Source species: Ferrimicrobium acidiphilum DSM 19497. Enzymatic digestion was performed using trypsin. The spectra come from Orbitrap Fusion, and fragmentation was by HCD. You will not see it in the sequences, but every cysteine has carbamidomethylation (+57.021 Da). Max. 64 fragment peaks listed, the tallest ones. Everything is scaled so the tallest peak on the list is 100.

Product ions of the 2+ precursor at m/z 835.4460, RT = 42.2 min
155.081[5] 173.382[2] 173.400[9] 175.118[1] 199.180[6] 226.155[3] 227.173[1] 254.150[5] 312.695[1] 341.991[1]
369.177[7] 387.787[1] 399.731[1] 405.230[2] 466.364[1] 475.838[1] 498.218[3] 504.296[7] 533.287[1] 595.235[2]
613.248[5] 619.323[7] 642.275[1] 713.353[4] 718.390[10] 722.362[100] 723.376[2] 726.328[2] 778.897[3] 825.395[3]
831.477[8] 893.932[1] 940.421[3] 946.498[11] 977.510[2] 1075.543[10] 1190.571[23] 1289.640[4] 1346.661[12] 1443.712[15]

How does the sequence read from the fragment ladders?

For the precursor at m/z 835.4460 in charge state 2+, the neutral mass is 1668.877 Da.

Start at 19.018 (water plus a proton) and follow the y series from the C-terminus:
y1 175.118: +156.100 = R
y3 405.230: +230.112 = a gap that fits M + V (order open)
y4 504.296: +99.066 = V
y5 619.323: +115.027 = D
y6 718.390: +99.067 = V
y7 831.477: +113.087 = L/I
y8 946.498: +115.021 = D
y9 1075.543: +129.045 = maybe E
y10 1190.571: +115.028 = D
y11 1289.640: +99.069 = V
y12 1346.661: +57.021 = G
y13 1443.712: +97.051 = P
What is left from the last y ion to MH+: 226.17 = maybe L/I + L/I

Result: [226.17 Da]PGVD[129.045 Da]DLVDV[230.112 Da]R, incomplete where a mass is shown. Leu and Ile weigh the same, so both are written L.

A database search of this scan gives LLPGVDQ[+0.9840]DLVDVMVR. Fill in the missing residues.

LL accounts for the 226.17 gap (calc. 226.168).
Q[+0.9840] accounts for the 129.045 gap (calc. 129.043).
MV accounts for the 230.112 gap (calc. 230.109).
Whole peptide: calculated 1668.876 Da, measured 1668.877.

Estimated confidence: 0.99
Ion assignments: y1 = 175.118; y3 = 405.230; y4 = 504.296; y5 = 619.323; y6 = 718.390; y7 = 831.477; y8 = 946.498; y9 = 1075.543; y10 = 1190.571; y11 = 1289.640; y12 = 1346.661; y13 = 1443.712; y13^2 = 722.362; y14^2 = 778.897; b2 = 227.173; y13-H2O^2 = 713.353; a2 = 199.180; int. PG = 155.081; int. PGV = 254.150; int. PGVD = 369.177; int. PGVDQ[+0.9840] = 498.218; int. PGVDQ[+0.9840]D = 613.248